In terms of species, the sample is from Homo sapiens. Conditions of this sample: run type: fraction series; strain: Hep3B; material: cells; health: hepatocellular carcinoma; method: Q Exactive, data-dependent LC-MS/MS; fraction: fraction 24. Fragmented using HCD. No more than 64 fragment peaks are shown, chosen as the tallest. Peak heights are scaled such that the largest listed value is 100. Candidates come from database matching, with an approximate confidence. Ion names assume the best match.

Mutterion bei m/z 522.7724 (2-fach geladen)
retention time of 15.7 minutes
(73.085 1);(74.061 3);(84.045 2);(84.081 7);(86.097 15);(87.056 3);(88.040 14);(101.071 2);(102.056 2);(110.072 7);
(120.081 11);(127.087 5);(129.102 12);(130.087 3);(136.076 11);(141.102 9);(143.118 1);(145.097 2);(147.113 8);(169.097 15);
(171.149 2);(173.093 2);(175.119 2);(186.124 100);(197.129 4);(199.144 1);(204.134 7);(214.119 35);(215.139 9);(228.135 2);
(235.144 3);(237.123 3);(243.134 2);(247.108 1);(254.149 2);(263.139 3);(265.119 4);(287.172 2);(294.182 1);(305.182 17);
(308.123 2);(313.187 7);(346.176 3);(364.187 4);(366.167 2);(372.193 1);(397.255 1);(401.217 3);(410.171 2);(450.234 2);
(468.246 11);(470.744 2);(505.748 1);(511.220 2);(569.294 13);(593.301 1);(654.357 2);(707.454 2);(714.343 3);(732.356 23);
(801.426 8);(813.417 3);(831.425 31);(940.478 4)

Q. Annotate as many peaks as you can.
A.
y1 +K	147.113
y2 +G	204.134
y3 +T	305.182
y4 +Y	468.246
y5 +T	569.294
y6 +Y	732.356
y7 +V	831.425
b2 +NV	214.119
b3 +V	313.187
y1-H2O	129.102
y1-NH3	130.087
y3-H2O	287.172
y4-H2O	450.234
y6-H2O	714.343
y7-H2O	813.417
a1	87.056
a2	186.124
VV-CO internal	171.149
VV internal	199.144
VY-CO internal	235.144
YT-CO internal	237.123
YT-H2O internal	247.108
VY internal	263.139
YT internal	265.119
VYT-H2O internal	346.176
VYT internal	364.187
TYT internal	366.167
immonium T	74.061
immonium K-NH3	84.081
immonium Y	136.076

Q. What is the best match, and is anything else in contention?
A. NVVYTYTGK (prob. 99%)

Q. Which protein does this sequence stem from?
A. Cleavage and polyadenylation specificity factor subunit 6 (CPSF6, Q16630), residues 71 to 79.